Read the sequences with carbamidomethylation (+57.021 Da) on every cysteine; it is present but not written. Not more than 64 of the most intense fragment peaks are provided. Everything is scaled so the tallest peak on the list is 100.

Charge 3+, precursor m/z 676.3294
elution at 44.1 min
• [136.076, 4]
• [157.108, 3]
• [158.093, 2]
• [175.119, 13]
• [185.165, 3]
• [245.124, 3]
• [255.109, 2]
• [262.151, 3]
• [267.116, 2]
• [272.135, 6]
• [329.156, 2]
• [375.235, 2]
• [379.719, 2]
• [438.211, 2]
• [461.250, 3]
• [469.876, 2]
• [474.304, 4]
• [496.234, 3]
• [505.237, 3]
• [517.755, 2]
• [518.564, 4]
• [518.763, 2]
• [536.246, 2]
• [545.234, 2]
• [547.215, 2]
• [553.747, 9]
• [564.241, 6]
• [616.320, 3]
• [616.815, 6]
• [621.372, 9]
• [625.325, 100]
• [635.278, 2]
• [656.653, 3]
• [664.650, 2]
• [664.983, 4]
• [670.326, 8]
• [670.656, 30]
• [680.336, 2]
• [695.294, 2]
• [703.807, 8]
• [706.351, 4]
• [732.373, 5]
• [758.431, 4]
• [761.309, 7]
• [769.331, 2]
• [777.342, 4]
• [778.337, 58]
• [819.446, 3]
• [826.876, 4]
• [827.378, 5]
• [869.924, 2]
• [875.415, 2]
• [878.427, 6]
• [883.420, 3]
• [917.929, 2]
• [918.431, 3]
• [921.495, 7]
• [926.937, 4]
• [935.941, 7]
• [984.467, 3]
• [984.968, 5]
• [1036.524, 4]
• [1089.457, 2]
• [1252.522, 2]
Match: RDYEVDGRDYHFVISR (very high)
Mods: none
Monoisotopic mass: 2025.9657 Da
Explained intensity: 88%
Protein match: Disks large homolog 2 (Dlg2, Q91XM9)
Location: 699-714
Marked peaks: 625.325 y10 2+ | 778.337 b6 | 670.656 precursor-NH3 3+ | 175.119 y1 | 621.372 y5 | 553.747 b9 2+ | 670.326 precursor-H2O 3+ | 703.807 b11 2+ | 921.495 y7 | 761.309 b6-NH3 | 935.941 y15 2+ | 878.427 y14 2+ | 272.135 b2 | 616.815 y10-NH3 2+ | 564.241 b4 | 827.378 b13 2+ iso1 | 732.373 y12 2+ | 474.304 y4 | 826.876 b13 2+ | 777.342 b12 2+ | 758.431 y6 | 1036.524 y8 | 136.076 immonium Y | 926.937 b15 2+ | 157.108 y1-H2O | 918.431 b15-H2O 2+ iso1 | 496.234 b8 2+ | 245.124 y2-NH3 | 616.320 y10-H2O 2+ | 461.250 y7 2+ | 883.420 b14 2+ | 262.151 y2 | 158.093 y1-NH3 | 695.294 b11-NH3 2+ | 1089.457 b9-NH3 | 375.235 y3 | 379.719 y6 2+ | 329.156 internal DGR | 518.763 y8 2+ | 1252.522 b10-NH3 | 255.109 b2-NH3 | 536.246 a4 | 547.215 b4-NH3 | 635.278 b10 2+ | 545.234 b9-NH3 2+ | 917.929 b15-H2O 2+

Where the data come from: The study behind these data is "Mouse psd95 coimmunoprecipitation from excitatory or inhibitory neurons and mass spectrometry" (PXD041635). Organism of origin: Mus musculus. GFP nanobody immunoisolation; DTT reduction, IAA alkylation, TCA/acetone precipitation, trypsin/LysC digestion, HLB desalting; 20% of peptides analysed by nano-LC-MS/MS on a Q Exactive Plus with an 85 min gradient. Conditions of this sample: genotype: PSD95-GFP knock-in, Cre in CaMKII excitatory neurons; neuron type: excitatory; extract: GFP nanobody pull-down of PSD95 complexes. Digestion was done with trypsin. Fragmentation was carried out by HCD.